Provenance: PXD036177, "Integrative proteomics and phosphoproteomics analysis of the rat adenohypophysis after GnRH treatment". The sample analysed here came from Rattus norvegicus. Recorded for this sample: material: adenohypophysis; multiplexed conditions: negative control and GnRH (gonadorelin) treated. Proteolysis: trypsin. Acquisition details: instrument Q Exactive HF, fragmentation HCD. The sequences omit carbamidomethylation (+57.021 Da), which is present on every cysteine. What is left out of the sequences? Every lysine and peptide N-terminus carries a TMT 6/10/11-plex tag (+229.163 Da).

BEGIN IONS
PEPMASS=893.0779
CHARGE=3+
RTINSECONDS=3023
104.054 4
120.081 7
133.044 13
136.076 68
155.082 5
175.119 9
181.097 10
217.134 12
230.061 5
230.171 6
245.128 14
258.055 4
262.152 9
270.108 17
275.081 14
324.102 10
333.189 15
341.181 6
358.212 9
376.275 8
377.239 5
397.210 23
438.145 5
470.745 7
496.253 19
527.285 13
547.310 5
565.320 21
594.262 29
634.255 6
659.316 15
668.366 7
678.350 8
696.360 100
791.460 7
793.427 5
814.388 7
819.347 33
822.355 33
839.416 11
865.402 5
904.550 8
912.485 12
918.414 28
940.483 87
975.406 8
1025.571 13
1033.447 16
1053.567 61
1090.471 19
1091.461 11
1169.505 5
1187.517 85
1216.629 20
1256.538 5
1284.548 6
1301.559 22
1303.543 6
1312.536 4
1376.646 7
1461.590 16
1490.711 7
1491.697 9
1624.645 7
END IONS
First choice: FSTMPFLYCNPGDVCYYASR (99%)
Modifications: only the fixed ones | Monoisotopic mass: 2676.2014 Da | Measured neutral mass: 2676.212 Da | Order not fixed by the main ion series: S2-T3, P5-F6
Annotated peaks: 104.054 (M immonium), 120.081 (F immonium), 133.044 (C(cam) immonium), 136.076 (Y immonium), 155.082 (internal-PG), 175.119 (y1), 230.171 (intact tag), 245.128 (y2-NH3), 262.152 (y2), 270.108 (internal-PGD), 275.081 (internal-CN), 324.102 (internal-YC), 333.189 (y3), 358.212 (internal-PFL), 377.239 (b1), 438.145 (internal-YCN), 496.253 (y4), 547.310 (b3-H2O), 565.320 (b3), 594.262 (y10 2+), 659.316 (y5), 668.366 (a4), 678.350 (b4-H2O), 696.360 (b4), 819.347 (y6), 912.485 (a6), 918.414 (y7), 940.483 (b6), 1025.571 (a7), 1033.447 (y8), 1053.567 (b7), 1090.471 (y9), 1169.505 (y10-H2O), 1187.517 (y10), 1216.629 (b8), 1301.559 (y11), 1461.590 (y12), 1490.711 (b10), 1624.645 (y13)